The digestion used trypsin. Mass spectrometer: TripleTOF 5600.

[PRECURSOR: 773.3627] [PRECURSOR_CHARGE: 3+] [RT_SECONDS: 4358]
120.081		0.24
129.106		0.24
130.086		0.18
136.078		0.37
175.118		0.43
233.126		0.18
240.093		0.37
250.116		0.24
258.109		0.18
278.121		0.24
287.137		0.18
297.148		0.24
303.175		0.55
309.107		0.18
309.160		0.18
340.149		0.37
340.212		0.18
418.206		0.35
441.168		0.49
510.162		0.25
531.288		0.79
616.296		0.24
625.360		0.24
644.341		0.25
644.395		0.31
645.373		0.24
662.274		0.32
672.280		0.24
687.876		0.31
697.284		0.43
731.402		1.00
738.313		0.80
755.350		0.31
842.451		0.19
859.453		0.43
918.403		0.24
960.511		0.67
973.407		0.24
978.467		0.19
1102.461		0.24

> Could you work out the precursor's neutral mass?
2317.066 Da; that is (m/z − 1.00728) times 3.

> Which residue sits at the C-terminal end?
R = arginine.

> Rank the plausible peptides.
NYYQQFEEQQTQSLIDQR
Confidence: 0.99
Also possible: nothing close

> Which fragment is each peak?
y1 at 175.118, y2 at 303.175, y3 at 418.206, y4 at 531.288, y6 at 731.402, y7 at 859.453, y8 at 960.511, b5 at 697.284, b7 at 973.407, b8 at 1102.461, y7-17 at 842.451, a2 at 250.116, int. EQ at 258.109, imm F at 120.081, imm Y at 136.078

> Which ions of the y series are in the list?
y1, y2, y3, y4, y6, y7 and y8.